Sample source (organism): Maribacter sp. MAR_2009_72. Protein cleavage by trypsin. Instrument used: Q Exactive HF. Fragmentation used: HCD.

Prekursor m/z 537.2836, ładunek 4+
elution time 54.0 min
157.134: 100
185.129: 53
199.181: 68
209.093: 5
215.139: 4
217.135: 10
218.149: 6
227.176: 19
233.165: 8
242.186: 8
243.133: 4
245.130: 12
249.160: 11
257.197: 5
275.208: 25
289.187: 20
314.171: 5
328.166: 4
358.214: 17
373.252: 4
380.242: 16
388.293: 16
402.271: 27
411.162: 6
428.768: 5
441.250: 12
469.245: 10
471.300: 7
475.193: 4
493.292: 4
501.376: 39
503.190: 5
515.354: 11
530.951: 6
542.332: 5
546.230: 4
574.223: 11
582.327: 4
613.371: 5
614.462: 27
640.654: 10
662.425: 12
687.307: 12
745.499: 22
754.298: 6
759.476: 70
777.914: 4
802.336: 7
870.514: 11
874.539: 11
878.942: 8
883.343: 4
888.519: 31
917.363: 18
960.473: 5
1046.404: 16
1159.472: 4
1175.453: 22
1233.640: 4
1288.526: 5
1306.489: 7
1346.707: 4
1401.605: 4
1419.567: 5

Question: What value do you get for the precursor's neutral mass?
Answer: In daltons, 2145.105, from (m/z − 1.00728) × 4.

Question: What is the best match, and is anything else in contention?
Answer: IIYSDHAIDDEEMILIKK (prob. 0.99)

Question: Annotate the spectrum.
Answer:
a2 199.181
b2 227.176
y2-H2O 257.197
y2 275.208
int(MIL) 358.214
y6++ 373.252
y3 388.293
int(SDHA) 411.162
y7-H2O++ 428.768
int(MILI) 471.300
y8-H2O++ 493.292
y4 501.376
int(YSDH) 503.190
y5 614.462
y16+++ 640.654
y6 745.499
y13++ 777.914
y7 874.539
y15++ 878.942
y16++ 960.473
y10 1233.640
y11 1346.707
b12 1401.605
Another precursor seems to contribute: AIEPFIIAAK, 2+, precursor 536.82. Ions: b2 185.129, y2 218.149, y3 289.187, b3 314.171, y4 402.271, y5 515.354, y6 662.425, y7 759.476, y8 888.519